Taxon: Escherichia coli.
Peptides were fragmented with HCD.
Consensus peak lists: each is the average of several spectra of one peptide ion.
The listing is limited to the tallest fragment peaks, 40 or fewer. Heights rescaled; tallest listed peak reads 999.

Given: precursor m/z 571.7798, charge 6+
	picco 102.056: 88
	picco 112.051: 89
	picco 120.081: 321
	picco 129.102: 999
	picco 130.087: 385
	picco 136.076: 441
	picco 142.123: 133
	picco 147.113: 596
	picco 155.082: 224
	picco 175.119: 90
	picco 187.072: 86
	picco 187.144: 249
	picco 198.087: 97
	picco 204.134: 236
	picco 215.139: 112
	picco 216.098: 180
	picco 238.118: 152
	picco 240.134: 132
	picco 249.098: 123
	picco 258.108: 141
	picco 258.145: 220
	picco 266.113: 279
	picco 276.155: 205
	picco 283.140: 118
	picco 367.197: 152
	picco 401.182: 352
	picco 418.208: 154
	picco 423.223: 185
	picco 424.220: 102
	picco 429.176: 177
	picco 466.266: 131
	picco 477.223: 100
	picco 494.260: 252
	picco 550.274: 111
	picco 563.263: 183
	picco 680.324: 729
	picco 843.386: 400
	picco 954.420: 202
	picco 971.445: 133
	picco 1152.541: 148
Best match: STAM(+15.99)LTTFN(+0.98)EVNMKPIM(+15.99)DLRKQYGEAFEK (less likely, 35%); else STAM(+15.99)LTTFN(+0.98)EVNM(+15.99)KPIMDLRKQYGEAFEK (less likely, 20%); else STAM(+15.99)LTTFNEVN(+0.98)M(+15.99)KPIMDLRKQYGEAFEK (less likely, 20%); else STAMLTTFN(+0.98)EVNM(+15.99)KPIM(+15.99)DLRKQYGEAFEK (less likely, 15%)
The peaks do not settle the modification site.
Species: Escherichia coli
Assignments, taking the likeliest candidate:
ion	m/z
E immonium	102.056
F immonium	120.081
y1-H2O	129.102
y1-NH3	130.087
Y immonium	136.076
y1	147.113
GE internal	187.072
LT-CO internal	187.144
LT internal	215.139
GEA internal	258.108
y2-H2O	258.145
y2	276.155
y3	423.223
y3 13C	424.220
y4	494.260
y9 2+	550.274
y6	680.324
y7	843.386
y8-NH3	954.420
y8	971.445